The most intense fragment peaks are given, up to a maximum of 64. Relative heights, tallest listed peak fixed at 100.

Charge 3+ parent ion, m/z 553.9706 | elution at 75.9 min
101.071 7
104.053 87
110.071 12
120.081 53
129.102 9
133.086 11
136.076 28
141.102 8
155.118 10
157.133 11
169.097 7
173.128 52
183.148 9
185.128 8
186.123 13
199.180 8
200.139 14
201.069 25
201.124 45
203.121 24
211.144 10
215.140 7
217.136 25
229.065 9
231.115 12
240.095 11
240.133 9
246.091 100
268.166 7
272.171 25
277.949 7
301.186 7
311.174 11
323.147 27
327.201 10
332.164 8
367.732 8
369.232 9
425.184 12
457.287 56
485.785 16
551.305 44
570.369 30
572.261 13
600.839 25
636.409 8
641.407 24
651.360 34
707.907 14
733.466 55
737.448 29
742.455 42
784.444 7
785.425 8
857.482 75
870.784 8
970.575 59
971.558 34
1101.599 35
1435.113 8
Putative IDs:
1. MNLTVMLDTALGKPR - 0.99
Modifications: none; Elemental formula: C71H126N20O21S2; Monoisotopic mass: 1658.8848 Da; Precursor mass error: +3.1 ppm; Bond coverage: 11 of 14; From protein: NudC domain-containing protein 1 (NUDCD1, Q96RS6); Position in protein: 85-99; Neutral mass: 1658.890 Da; Stretches of unproven order: M1-N2, G12-K13, P14-R15
Explained peaks:
- b2, 246.091
- imm(M), 104.053
- y8, 857.482
- y9, 970.575
- y4, 457.287
- TV-CO internal, 173.128
- TV internal, 201.124
- y10 2+, 551.305
- y7, 742.455
- y10, 1101.599
- y12 2+, 651.360
- y5, 570.369
- y2, 272.171
- y11 2+, 600.839
- y6, 641.407
- VM-CO internal, 203.121
- y9 2+, 485.785
- y13 2+, 707.907
- GK internal, 186.123
- VM internal, 231.115
- AL-CO internal, 157.133
- b2-NH3, 229.065
- TVM internal, 332.164
- AL internal, 185.128
- LT internal, 215.140

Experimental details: The sample was obtained from Homo sapiens. The sample: extract: diGly (K-epsilon-GG) ubiquitin remnant enrichment; method: triplex SILAC (light/medium/heavy), basic reversed-phase fractionation, Q Exactive; silac mix: light DMSO, medium lenalidomide 1 uM, heavy lenalidomide 10 uM; fraction: 3. For these spectra the fragmentation method was HCD.